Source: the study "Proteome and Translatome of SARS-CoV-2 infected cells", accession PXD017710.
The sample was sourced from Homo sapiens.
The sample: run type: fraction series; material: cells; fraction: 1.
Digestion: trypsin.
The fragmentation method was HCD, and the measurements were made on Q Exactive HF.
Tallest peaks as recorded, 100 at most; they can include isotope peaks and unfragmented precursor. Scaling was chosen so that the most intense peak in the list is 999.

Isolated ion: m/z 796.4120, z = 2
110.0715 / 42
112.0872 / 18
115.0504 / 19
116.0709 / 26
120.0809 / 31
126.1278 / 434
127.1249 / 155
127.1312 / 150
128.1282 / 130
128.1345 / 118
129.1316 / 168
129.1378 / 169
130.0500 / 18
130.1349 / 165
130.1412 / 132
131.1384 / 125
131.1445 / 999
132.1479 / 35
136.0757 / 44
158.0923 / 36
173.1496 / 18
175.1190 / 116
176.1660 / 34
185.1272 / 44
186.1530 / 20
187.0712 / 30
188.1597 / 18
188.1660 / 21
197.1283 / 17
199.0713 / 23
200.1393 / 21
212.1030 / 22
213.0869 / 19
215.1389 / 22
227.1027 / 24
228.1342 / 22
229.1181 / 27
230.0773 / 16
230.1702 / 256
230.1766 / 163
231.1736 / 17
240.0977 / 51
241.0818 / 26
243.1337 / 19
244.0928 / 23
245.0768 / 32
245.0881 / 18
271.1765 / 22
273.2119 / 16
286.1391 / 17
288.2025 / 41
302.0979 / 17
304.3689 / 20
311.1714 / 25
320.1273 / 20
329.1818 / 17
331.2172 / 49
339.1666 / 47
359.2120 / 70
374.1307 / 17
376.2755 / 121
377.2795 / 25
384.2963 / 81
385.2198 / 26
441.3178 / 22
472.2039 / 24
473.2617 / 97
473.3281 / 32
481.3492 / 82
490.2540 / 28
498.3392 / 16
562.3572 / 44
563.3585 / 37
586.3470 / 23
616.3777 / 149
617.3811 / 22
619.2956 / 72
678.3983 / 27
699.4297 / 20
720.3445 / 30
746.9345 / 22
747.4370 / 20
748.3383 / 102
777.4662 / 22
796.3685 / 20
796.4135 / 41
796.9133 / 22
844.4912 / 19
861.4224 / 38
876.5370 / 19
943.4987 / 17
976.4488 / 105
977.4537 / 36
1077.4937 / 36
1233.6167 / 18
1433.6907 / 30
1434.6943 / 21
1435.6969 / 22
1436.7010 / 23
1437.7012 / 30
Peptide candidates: {"[TMT6plex]-EMEELDTLNIR": "almost certain"}
PTMs: a TMT 6/10/11-plex tag on the N-terminus
Molecular formula: C64[13C]4H115N16[15N]O24S
Monoisotopic mass: 1590.8126 Da
Mass error: -2.0 ppm
Observed mass: 1590.809 Da
Residues the ladder does not order: L8-N9
Peak annotations: R-NH3 immonium at 112.0872, reporter at 126.1278, reporter at 127.1249, reporter at 127.1312, reporter at 128.1282, reporter at 128.1345, reporter at 129.1316, reporter at 129.1378, reporter at 130.1349, reporter at 130.1412, reporter at 131.1384, reporter at 131.1445, reporter isotope at 132.1479, y1-NH3 at 158.0923, y1 at 175.1190, whole tag at 230.1702, whole tag isotope at 231.1736, y2-NH3 at 271.1765, y2 at 288.2025, int TLN-H2O at 311.1714, int TLN at 329.1818, a1 at 331.2172, b1 at 359.2120, y3-NH3 at 385.2198, b2 at 490.2540, y5 at 616.3777, y5 isotope at 617.3811, b3 at 619.2956, a4 at 720.3445, b4 at 748.3383, prec 2+ at 796.4135, prec 2+ isotope at 796.9133, y7 at 844.4912, b5 at 861.4224, b6 at 976.4488, b6 isotope at 977.4537, b7 at 1077.4937, y10 at 1233.6167